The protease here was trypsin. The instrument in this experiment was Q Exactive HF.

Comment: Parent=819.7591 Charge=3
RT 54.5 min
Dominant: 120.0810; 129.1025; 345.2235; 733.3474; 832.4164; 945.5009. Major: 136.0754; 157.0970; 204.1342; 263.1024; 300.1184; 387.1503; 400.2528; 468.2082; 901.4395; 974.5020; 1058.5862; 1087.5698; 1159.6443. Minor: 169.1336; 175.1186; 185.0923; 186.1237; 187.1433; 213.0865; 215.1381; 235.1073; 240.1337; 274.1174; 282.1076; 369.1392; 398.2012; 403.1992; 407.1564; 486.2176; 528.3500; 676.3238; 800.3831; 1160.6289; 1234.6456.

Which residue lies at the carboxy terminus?
Arginine, written R.

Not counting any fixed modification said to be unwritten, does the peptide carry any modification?
The answer is no.

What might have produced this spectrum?
* SPDSVKWTPDGKTLIVGSEDLGR 99%

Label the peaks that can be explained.
157.0970: a2
175.1186: y1
185.0923: b2
186.1237: int GK
187.1433: int TL-CO
213.0865: int PD
215.1381: int TL
282.1076: b3-H2O
300.1184: b3
345.2235: y3
369.1392: b4-H2O
387.1503: b4
398.2012: int PDGK
400.2528: int GKTL
468.2082: b5-H2O
486.2176: b5
676.3238: y6
733.3474: y7
800.3831: b7
832.4164: y8
901.4395: b8
945.5009: y9
1058.5862: y10

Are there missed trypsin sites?
After K6 and K12; 2 in total.

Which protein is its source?
Dipeptidyl-peptidase 5 (AFUA_2G09030, P0C959, Aspergillus fumigatus), residues 340 to 362 (shared; other genes: 3).